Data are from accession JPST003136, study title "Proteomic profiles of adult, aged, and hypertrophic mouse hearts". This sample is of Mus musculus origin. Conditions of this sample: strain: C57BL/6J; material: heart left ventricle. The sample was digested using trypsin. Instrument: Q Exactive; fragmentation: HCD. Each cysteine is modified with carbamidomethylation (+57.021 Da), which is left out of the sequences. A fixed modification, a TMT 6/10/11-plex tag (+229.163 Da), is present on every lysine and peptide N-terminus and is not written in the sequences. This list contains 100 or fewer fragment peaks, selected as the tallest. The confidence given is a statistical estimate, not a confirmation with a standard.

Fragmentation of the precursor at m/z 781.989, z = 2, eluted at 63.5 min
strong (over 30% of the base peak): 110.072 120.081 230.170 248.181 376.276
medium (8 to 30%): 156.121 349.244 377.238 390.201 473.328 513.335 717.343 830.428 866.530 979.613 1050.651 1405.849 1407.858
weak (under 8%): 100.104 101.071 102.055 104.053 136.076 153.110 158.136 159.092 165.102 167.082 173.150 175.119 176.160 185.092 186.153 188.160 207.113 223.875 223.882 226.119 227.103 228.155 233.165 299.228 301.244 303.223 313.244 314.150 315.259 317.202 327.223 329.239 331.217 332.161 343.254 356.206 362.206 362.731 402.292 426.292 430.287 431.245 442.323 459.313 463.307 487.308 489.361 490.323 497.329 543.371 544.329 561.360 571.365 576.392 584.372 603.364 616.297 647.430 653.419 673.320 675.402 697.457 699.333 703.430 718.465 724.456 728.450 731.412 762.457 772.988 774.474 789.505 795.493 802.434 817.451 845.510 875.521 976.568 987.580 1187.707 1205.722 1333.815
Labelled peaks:
immonium F	120.081
intact tag	230.170
a1	349.244
y1	376.276
b1	377.238
y2	463.307
b2	490.323
b3	561.360
y3	576.392
y4	647.430
b5	675.402
y5	718.465
precursor-H2O(2+)	772.988
b6	774.474
y6	789.505
b7	845.510
b9	987.580
b11	1187.707
What it could be:
1) FLAGGVAAAISK [firm]
Mods: only the fixed ones
Chemical formula: C67[13C]8H125N15[15N]2O18
Matched intensity: 35%
Bond coverage: 10 of 11
Cleavage: one end was not made by the enzyme